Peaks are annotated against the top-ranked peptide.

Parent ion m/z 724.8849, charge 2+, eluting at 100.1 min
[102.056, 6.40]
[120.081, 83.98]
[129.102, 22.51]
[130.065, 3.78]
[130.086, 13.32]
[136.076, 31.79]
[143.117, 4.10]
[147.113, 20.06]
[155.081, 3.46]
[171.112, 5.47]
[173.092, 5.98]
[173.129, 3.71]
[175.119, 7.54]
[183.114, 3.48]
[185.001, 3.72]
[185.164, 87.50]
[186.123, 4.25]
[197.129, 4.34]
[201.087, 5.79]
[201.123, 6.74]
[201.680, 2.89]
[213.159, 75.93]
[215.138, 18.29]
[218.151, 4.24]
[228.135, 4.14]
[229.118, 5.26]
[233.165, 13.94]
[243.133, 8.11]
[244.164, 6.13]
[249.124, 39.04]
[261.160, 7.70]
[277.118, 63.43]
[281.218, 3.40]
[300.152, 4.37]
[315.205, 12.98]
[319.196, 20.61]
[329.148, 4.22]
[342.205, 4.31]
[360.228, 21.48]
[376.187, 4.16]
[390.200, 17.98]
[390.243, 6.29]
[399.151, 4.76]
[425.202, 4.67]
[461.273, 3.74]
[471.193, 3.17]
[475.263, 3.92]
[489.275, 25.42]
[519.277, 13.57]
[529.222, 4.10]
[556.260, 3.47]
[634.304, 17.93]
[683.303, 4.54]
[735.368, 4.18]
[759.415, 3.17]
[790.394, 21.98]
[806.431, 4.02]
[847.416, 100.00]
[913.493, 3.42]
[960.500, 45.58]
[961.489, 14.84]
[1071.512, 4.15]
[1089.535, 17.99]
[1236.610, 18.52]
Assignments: 847.416 is y9, 185.164 is a2, 120.081 is imm F, 213.159 is b2, 277.118 is int FE, 960.500 is y10, 249.124 is int FE-28, 489.275 is b4, 129.102 is y1-18, 790.394 is y8, 360.228 is b3, 319.196 is y3, 147.113 is y1, 1236.610 is y12, 215.138 is int EI-28, 1089.535 is y11, 390.200 is int LFE, 634.304 is y6, 233.165 is int LF-28, 519.277 is y5, 130.086 is y1-17, 243.133 is int EI, 261.160 is int LF, 201.123 is y2-17, 102.056 is imm E, 173.092 is int AT, 201.087 is int EA, 171.112 is int IG, 218.151 is y2, 228.135 is int IGG, 143.117 is int IG-28, 461.273 is a4, 155.081 is int AT-18
Peptide: VLFEIGGVDEATAK
Assignment confidence: 99%
Modified residues: none
Molecular formula: C65H105N15O22
Calculated mass: 1447.7559 Da
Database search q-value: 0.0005
Order not shown by the fragments: V1-L2, G7-V8, E10-A11

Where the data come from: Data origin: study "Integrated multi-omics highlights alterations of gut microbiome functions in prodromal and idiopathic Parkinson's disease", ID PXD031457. The proteins had been digested by trypsin. Instrument: Q Exactive HF.